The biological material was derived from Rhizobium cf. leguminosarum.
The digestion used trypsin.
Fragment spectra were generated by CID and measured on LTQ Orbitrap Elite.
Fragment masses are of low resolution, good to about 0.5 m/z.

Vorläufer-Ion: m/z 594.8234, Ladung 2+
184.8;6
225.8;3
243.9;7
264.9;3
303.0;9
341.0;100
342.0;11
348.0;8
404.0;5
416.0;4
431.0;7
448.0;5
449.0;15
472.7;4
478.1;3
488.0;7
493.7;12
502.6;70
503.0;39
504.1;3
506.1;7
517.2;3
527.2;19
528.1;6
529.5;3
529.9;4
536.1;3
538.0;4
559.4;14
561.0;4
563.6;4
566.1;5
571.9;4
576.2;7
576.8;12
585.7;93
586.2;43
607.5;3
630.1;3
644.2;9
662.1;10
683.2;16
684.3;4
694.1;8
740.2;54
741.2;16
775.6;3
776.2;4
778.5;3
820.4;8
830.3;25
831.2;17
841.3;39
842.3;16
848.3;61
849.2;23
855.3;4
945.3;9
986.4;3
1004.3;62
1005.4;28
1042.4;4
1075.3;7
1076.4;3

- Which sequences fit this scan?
  LAYTGGVWPPK
Assignment confidence: high, 99%

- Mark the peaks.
  184.8 is b2; 243.9 is y2; 341.0 is y3; 348.0 is b3; 431.0 is b4-18; 449.0 is b4; 478.1 is a5; 488.0 is b5-18; 493.7 is y9-18^2; 502.6 is y9^2; 506.1 is b5; 527.2 is y4; 528.1 is y4 M+1; 585.7 is precursor-18^2; 644.2 is b7-18; 662.1 is b7; 683.2 is y6; 684.3 is y6 M+1; 740.2 is y7; 741.2 is y7 M+1; 830.3 is b8-18; 831.2 is b8-18 M+1; 841.3 is y8; 842.3 is y8 M+1; 848.3 is b8; 849.2 is b8 M+1; 945.3 is b9; 986.4 is y9-18; 1004.3 is y9; 1005.4 is y9 M+1; 1042.4 is b10; 1075.3 is y10; 1076.4 is y10 M+1

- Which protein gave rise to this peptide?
  Cytochrome c oxidase subunit 3 (HLI17_27880, A0A7Y2R9W7, Rhizobium laguerreae), residues 132 to 142.